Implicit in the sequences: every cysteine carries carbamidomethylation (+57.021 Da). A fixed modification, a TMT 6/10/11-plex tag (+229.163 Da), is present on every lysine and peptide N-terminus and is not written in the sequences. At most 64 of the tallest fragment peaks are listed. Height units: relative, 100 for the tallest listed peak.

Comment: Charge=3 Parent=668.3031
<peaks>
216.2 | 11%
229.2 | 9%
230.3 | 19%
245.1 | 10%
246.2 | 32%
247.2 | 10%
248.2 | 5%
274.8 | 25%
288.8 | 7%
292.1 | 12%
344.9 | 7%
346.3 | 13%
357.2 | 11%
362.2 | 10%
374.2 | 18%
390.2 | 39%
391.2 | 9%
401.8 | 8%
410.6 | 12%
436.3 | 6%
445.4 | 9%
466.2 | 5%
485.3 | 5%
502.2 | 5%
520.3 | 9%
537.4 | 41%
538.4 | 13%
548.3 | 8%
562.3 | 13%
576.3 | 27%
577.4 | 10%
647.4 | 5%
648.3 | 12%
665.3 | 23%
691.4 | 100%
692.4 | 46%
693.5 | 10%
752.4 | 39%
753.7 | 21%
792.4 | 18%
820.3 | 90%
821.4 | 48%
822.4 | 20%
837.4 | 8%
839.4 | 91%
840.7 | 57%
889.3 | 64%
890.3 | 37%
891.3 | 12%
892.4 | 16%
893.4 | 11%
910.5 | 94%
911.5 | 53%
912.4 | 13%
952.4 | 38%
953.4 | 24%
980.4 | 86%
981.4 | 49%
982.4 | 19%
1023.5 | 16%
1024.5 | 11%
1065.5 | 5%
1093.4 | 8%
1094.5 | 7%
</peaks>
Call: CWDECIASSQYQAR
Confidence: 0.99
PTMs: only the fixed ones | Chemical formula: C81[13C]4H128N23[15N]O28S2 | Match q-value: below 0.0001 | Residues the ladder does not order: A13-R14
Annotated peaks: y2-NH3 (229.2), y2 (246.2), b2++ (288.8), y3-NH3 (357.2), a1 (362.2), y3 (374.2), b1 (390.2), b1 isotope (391.2), y4-NH3 (520.3), y4 (537.4), y4 isotope (538.4), a2 (548.3), b2 (576.3), b2 isotope (577.4), y5-H2O (647.4), y5 (665.3), b3 (691.4), b3 isotope (692.4), y6 (752.4), a4 (792.4), b4 (820.3), b4 isotope (821.4), y7 (839.4), y8 (910.5), y8 isotope (911.5), b5 (980.4), b5 isotope (981.4), y9 (1023.5), y9 isotope (1024.5), a6 (1065.5), b6 (1093.4), b6 isotope (1094.5)

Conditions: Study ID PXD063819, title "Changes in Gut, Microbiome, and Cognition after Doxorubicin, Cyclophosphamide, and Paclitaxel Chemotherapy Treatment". Taxon: Mus musculus. Digestion of the proteins employed trypsin. Instrument for these spectra: Orbitrap Eclipse. MS2 resolution: low (0.5 m/z tolerance).